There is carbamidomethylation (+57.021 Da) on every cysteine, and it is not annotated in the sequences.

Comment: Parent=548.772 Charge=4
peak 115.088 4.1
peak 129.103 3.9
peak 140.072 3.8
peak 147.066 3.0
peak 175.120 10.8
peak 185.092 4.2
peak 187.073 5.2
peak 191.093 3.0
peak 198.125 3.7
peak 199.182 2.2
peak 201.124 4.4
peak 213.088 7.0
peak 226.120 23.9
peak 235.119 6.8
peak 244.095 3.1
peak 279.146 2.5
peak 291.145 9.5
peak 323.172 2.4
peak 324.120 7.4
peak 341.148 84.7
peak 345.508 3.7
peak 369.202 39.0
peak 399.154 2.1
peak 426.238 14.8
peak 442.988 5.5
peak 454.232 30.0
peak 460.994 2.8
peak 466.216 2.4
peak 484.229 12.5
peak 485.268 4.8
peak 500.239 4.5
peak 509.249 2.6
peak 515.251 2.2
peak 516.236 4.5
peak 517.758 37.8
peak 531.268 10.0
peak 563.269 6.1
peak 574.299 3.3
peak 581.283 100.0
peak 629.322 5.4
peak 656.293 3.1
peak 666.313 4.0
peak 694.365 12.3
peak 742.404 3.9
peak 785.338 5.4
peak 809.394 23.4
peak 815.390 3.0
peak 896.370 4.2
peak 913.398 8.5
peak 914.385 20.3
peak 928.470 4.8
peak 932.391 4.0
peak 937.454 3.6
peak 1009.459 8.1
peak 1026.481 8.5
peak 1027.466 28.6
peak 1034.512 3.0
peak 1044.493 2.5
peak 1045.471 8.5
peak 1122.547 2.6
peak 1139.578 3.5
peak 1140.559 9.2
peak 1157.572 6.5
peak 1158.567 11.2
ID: ETGEKEEQ(deam)LIPQDIPDGHR
Probability: 0.75
Other possibilities: ETGEKEEQLIPQDIPDGHR at M+1 0.20
Either deamidation, or the instrument picked a heavier isotope.
From protein: Protein FAM117B (FAM117B, Q6P1L5); Protein positions: 359-377; Protein's organism: Homo sapiens; Precursor neutral mass: 2191.059 Da
Fragment matches for the first candidate: y1 (175.120), internal GE (187.073), internal PQ-28 (198.125), b2-18 (213.088), internal PQ (226.120), internal QD (244.095), y5^2 (291.145), internal PQD (341.148), y9^3 (345.508), y3 (369.202), b4-18 (399.154), internal IPQD (454.232), y4-18 (466.216), y4 (484.229), y9-17^2 (509.249), internal EKEE (516.236), y9^2 (517.758), y5-18 (563.269), y10^2 (574.299), y5 (581.283), b6-18 (656.293), internal PQDIPD (666.313), y6 (694.365), b7-18 (785.338), y7 (809.394), b8-18 (914.385), b8 (932.391), y8 (937.454), b9-18 (1027.466), y9 (1034.512), b9 (1045.471), b10-18 (1140.559), b10 (1158.567)

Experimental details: The specimen is from Homo sapiens. Proteins were digested with trypsin. The fragments were produced by HCD.